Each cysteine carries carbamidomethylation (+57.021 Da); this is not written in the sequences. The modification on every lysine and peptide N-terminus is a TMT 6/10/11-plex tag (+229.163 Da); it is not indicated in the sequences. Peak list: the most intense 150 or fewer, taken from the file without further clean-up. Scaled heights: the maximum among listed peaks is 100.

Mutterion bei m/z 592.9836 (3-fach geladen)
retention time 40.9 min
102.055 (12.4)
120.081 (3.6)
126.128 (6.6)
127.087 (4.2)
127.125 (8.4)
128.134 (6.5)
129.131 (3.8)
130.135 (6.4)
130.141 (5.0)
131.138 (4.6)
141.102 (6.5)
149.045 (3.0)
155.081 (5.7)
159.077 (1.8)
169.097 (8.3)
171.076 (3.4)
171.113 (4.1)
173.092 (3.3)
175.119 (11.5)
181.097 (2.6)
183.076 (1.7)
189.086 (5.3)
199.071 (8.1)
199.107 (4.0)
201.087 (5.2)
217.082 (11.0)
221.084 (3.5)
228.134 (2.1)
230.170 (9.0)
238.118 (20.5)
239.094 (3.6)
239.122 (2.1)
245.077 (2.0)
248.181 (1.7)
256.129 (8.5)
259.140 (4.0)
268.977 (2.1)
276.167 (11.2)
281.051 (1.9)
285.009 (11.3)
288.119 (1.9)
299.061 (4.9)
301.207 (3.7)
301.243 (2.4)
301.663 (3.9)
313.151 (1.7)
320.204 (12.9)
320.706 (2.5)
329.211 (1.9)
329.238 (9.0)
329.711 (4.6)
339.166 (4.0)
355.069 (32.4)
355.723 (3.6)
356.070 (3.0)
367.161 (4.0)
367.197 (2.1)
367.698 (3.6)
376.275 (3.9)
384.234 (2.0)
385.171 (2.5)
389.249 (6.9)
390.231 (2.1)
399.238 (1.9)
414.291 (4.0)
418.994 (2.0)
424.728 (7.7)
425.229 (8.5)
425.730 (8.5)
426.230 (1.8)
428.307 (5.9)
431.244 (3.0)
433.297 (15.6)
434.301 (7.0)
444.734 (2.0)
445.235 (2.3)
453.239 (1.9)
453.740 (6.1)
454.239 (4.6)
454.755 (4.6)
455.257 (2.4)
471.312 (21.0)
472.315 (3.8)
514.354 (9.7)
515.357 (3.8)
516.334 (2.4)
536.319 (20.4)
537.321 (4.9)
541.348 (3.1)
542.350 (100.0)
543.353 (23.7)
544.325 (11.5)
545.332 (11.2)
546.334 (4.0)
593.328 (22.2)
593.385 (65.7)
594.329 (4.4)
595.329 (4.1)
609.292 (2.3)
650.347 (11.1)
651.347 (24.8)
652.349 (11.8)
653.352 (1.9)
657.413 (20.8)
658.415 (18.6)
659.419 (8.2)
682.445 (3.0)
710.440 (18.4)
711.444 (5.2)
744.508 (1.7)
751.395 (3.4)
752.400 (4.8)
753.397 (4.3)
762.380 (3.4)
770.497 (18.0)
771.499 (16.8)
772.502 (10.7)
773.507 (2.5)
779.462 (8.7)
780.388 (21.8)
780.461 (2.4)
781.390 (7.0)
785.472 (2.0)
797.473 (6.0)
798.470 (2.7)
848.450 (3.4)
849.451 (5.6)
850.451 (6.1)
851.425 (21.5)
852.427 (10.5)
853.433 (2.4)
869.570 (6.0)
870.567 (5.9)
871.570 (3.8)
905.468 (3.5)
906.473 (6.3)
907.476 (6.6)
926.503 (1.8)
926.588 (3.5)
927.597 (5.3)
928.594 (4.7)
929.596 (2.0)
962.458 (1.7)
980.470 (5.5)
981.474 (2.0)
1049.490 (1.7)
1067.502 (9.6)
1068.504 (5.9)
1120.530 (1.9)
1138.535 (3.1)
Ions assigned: 542.350 [b(4)]; 651.347 [y(5)]; 543.353 [b(4) iso1]; 780.388 [y(6)]; 851.425 [y(7)]; 471.312 [b(3)]; 238.118 [int. PAS-H2O]; 536.319 [y(4)]; 710.440 [b(6)]; 102.055 [immonium E]; 652.349 [y(5) iso1]; 175.119 [y(1)]; 276.167 [y(2)]; 217.082 [int. SE]; 852.427 [y(7) iso1]; 514.354 [a(4)]; 1067.502 [y(9)]; 230.170 [cleaved tag]; 779.462 [b(7)-H2O]; 256.129 [int. PAS]; 127.125 [reporter]; 169.097 [int. AP]; 199.071 [int. SE-H2O]; 781.390 [y(6) iso1]; 389.249 [y(3)]; 126.128 [reporter]; 128.134 [reporter]; 141.102 [int. AP-CO]; 130.135 [reporter]; 797.473 [b(7)]; 1068.504 [y(9) iso1]; 980.470 [y(8)]; 189.086 [int. SE-CO]; 201.087 [int. EA]; 711.444 [b(6) iso1]; 130.141 [reporter]; 537.321 [y(4) iso1]; 131.138 [reporter]; 171.113 [int. LG]; 414.291 [b(2)]; 259.140 [y(2)-NH3]; 515.357 [a(4) iso1]; 472.315 [b(3) iso1]; 129.131 [reporter]; 301.207 [b(1)]; 120.081 [immonium F]; 762.380 [y(6)-H2O]; 173.092 [int. EA-CO]; 1138.535 [y(10)]; 682.445 [a(6)]; 798.470 [b(7) iso1]; 385.171 [int. PASE]; 853.433 [y(7) iso2]; 780.461 [b(7)-H2O iso1]; 609.292 [y(11)-H2O++]; 239.122 [int. PAS-H2O iso1]; 245.077 [int. ED]; 981.474 [y(8) iso1]; 653.352 [y(5) iso2]; 1120.530 [y(10)-H2O]; 288.119 [int. ASE]; 159.077 [int. AS]; 962.458 [y(8)-H2O]; 1049.490 [y(9)-H2O]; 183.076 [int. EA-H2O]
Peptide: ALGAPASEAEDFITR (0.99)
Modified residues: only the fixed ones
Chemical formula: C75[13C]4H126N19[15N]O26
Calculated monoisotopic mass: 1775.9257 Da
Bonds covered: 14 of 14
Organism: Oceanidesulfovibrio marinus
Probable second peptide in the scan: SNILLVGPTGCGK, 3+, precursor 592.02. Ions: 376.275 [y(1)]; 431.244 [b(2)]; 433.297 [y(2)]; 544.325 [b(3)]; 593.328 [y(3)]; 650.347 [y(4)]; 657.413 [b(4)]; 751.395 [y(5)]; 770.497 [b(5)]; 848.450 [y(6)]; 869.570 [b(6)]; 905.468 [y(7)]; 926.588 [b(7)]

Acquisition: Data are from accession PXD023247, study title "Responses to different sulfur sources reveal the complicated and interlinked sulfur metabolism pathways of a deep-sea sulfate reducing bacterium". Sample source (organism): Oceanidesulfovibrio marinus. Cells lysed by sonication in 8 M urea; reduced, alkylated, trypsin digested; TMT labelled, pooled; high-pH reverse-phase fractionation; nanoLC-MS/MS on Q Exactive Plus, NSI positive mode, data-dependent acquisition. Sample details: run type: fraction series; strain: CS1; material: cells. The digest was prepared with trypsin. Run on Q Exactive Plus, fragmented with HCD.